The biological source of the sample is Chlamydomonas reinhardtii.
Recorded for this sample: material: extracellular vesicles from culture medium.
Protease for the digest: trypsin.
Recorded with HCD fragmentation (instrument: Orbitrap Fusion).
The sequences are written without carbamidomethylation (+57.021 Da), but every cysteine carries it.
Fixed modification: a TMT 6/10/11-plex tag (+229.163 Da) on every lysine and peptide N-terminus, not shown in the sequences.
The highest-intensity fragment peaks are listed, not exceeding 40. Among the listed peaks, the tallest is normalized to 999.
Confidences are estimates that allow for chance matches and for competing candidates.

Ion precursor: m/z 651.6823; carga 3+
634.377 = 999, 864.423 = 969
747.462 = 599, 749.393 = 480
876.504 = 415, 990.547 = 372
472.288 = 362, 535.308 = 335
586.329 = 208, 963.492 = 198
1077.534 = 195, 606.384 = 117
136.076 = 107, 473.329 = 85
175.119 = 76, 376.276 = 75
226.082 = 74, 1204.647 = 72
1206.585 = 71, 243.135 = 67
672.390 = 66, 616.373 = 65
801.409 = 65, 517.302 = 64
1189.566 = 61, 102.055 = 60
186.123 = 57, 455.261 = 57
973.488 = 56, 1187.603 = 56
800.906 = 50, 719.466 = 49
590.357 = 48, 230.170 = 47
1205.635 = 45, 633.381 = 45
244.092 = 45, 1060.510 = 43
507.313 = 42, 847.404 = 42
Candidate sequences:
  FGTVLENVDYNPVTR, probability 99%
Mods: only the fixed ones
Molecular formula: C85[13C]4H138N21[15N]O27
Calculated monoisotopic mass: 1952.0206 Da
Explained intensity: 90%
Bond coverage: 10 of 14
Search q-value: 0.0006
Measured neutral mass: 1952.025 Da
Order not shown by the fragments: F1-T3, P12-T14
Peaks accounted for: 175.119 [y1] | 472.288 [y4] | 586.329 [y5] | 749.393 [y6] | 864.423 [y7] | 963.492 [y8] | 1077.534 [y9] | 1206.585 [y10] | 535.308 [b3] | 634.377 [b4] | 747.462 [b5] | 876.504 [b6] | 990.547 [b7] | 1204.647 [b9] | 455.261 [y4-NH3] | 847.404 [y7-NH3] | 1060.510 [y9-NH3] | 517.302 [b3-H2O] | 616.373 [b4-H2O] | 507.313 [a3] | 606.384 [a4] | 719.466 [a5] | 226.082 [internal-EN-H2O] | 243.135 [internal-LE] | 244.092 [internal-EN] | 102.055 [imm(E)] | 136.076 [imm(Y)] | 230.170 [tag ion]